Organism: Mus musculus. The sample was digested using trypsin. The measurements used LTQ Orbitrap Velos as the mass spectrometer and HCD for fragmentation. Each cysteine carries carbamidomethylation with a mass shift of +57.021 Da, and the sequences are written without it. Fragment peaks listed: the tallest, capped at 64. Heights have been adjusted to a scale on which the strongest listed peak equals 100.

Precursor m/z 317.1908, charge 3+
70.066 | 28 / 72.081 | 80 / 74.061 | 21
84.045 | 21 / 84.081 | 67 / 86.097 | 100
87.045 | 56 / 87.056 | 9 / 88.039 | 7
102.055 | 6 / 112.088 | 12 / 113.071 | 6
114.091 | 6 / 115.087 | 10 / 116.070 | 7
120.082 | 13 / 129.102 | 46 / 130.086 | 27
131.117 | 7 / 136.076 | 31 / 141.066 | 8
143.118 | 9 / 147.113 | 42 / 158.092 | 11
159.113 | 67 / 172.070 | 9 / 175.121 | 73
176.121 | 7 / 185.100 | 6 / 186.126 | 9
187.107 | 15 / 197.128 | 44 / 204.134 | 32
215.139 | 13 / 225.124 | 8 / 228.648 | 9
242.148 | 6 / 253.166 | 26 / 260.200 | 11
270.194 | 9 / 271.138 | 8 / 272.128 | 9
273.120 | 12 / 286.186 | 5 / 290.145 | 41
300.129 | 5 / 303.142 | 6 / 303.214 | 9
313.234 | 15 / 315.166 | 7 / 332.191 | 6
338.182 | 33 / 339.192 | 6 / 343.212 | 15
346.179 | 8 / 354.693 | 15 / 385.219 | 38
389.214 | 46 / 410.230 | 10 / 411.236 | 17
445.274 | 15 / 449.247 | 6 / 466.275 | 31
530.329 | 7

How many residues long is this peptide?
Peptide length = 7 residues.

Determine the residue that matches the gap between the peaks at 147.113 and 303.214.
The distance between the peaks is 156.101, which fits the residue mass of arginine (R), 156.101.

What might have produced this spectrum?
{"LRDVYRK": "near certain, 99%"}

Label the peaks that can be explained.
ion	m/z
imm(V)	72.081
y1(2+)	74.061
imm(K-NH3)	84.081
imm(L/I)	86.097
imm(D)	88.039
imm(R-NH3)	112.088
y1-H2O	129.102
y1-NH3	130.086
imm(Y)	136.076
y1	147.113
b2-NH3	253.166
b2	270.194
y2-NH3	286.186
y2	303.214
b3	385.219
y6-NH3(2+)	410.230
y3-NH3	449.247
y3	466.275

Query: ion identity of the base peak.
The peak at m/z 86.097 is imm(L/I): the immonium ion of leucine or isoleucine.

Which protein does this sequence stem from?
ATP-dependent 6-phosphofructokinase, liver type (Pfkl, P12382), residues 690 to 696.

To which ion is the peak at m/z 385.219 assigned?
m/z 385.219 is labelled b3, which refers to the first 3 residues (LRD), charge 1+.

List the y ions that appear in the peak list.
y1, y2 and y3.